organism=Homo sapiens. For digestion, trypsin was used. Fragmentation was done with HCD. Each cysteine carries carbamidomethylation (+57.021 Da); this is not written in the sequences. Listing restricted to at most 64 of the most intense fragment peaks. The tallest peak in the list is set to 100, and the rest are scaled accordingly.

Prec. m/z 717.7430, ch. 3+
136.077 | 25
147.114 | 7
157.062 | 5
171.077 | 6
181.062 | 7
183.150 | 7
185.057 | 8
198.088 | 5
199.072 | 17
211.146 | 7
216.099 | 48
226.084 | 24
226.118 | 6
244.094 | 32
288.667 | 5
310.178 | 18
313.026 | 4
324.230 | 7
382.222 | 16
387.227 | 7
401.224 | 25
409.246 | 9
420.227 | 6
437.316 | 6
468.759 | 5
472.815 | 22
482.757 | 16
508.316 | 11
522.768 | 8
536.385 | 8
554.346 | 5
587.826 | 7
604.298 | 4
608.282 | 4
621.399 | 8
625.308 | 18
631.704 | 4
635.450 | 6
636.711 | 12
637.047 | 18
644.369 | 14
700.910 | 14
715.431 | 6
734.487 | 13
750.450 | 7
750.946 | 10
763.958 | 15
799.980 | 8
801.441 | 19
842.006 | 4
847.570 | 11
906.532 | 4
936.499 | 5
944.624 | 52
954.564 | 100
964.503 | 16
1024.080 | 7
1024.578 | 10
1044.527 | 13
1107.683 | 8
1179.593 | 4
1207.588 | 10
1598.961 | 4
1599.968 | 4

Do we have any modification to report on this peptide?
The answer is no.

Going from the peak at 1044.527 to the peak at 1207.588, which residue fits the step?
The gap comes to 163.061. The residue that fits is tyrosine (Y), residue mass 163.063.

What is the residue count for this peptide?
Its length is 18 residues.

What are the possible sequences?
1. NEPQRPPPQYPLLIVVYK | 99%

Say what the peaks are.
136.077: Imm-Y, 147.114: y1, 183.150: int. PL-28, 211.146: int. PL, 216.099: a2, 226.084: b2-18, 226.118: int. PQ, 244.094: b2, 310.178: y2, 324.230: int. PLL, 382.222: int. PQR, 409.246: y3, 420.227: int. PPPQ, 437.316: int. PLLI, 472.815: y8^2, 508.316: y4, 522.768: b9^2, 536.385: int. PLLIV, 554.346: y9^2, 604.298: b10^2, 608.282: b5-17, 621.399: y5, 625.308: b5, 635.450: int. PLLIVV, 636.711: y16^3, 637.047: y16^3 M+1, 715.431: y12^2, 734.487: y6, 763.958: y13^2, 842.006: y14^2, 847.570: y7, 944.624: y8, 954.564: y16^2, 1044.527: b9, 1107.683: y9, 1179.593: a10, 1207.588: b10